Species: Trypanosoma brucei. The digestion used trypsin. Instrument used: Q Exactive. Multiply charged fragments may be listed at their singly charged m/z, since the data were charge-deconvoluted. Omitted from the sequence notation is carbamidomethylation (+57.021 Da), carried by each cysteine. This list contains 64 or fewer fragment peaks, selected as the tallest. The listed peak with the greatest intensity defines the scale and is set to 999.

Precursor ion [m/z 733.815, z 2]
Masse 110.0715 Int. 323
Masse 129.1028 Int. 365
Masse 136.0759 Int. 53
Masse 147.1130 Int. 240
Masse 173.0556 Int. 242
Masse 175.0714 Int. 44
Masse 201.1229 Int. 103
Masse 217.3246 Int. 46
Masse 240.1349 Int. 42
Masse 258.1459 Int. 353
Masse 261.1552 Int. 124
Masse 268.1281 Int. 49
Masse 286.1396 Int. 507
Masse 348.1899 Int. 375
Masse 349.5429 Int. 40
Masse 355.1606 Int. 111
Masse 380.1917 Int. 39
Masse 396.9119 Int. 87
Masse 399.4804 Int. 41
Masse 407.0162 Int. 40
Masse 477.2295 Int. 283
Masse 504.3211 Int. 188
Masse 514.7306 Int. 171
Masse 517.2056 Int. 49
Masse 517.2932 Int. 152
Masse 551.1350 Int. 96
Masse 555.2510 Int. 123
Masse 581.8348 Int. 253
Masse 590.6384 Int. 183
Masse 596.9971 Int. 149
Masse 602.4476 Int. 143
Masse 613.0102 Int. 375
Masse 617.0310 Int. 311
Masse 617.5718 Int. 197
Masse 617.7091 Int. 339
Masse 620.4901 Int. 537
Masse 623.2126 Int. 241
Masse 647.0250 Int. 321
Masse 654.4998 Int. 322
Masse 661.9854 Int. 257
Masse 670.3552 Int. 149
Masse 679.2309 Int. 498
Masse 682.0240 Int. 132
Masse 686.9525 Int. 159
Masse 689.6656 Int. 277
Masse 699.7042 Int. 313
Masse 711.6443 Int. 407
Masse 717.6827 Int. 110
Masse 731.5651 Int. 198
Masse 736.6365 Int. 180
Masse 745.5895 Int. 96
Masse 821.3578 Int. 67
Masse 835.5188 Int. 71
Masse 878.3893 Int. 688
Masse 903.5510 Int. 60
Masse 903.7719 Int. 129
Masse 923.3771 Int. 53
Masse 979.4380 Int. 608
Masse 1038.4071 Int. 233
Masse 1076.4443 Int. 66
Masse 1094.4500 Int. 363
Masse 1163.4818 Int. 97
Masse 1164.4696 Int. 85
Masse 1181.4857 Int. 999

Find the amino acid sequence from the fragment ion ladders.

The 2+ precursor at m/z 733.815 corresponds to a neutral mass of 1465.615 Da.

y ions read from the C-terminal end; the starting point is water plus a proton (19.018):
y1 147.1130: +128.0952 = K
y2 261.1552: +114.0422 = N
y3 348.1899: +87.0347 = S
y4 477.2295: +129.0396 = E
y? 821.3578: +344.1283 = an unresolved gap
y? 878.3893: +57.0315 = G
y? 979.4380: +101.0487 = T
y? 1094.4500: +115.0120 = D
y? 1181.4857: +87.0357 = S
Gap from the last y ion to MH+: 285.14 = possibly E + R, or V + W

b ladder, read from the N-terminal end, beginning with a proton (1.007):
b2 173.0556: +172.0483 = possibly D + G
b3 286.1396: +113.0840 = L/I

Reading, N- to C-terminus: (172.0483 Da)LSDTG(344.1283 Da)ESNK (unresolved stretches are given as masses). L stands for leucine or isoleucine, which have the same mass.

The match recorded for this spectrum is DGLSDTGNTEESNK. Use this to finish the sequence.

DG weighs 172.048, for the gap of 172.0483.
NTE weighs 344.133, for the gap of 344.1283.
Its calculated mass is 1465.617 Da, and the precursor gives 1465.615.

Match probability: 0.99
Fragment assignments: y1-H2O 129.1028; y1 147.1130; b2 173.0556; a3 258.1459; y2 261.1552; b3-H2O 268.1281; b3 286.1396; y3 348.1899; b4-H2O 355.1606; y4 477.2295; y7 821.3578; y8 878.3893; y9 979.4380; y10-H2O 1076.4443; y10 1094.4500; y11-H2O 1163.4818; y11-NH3 1164.4696; y11 1181.4857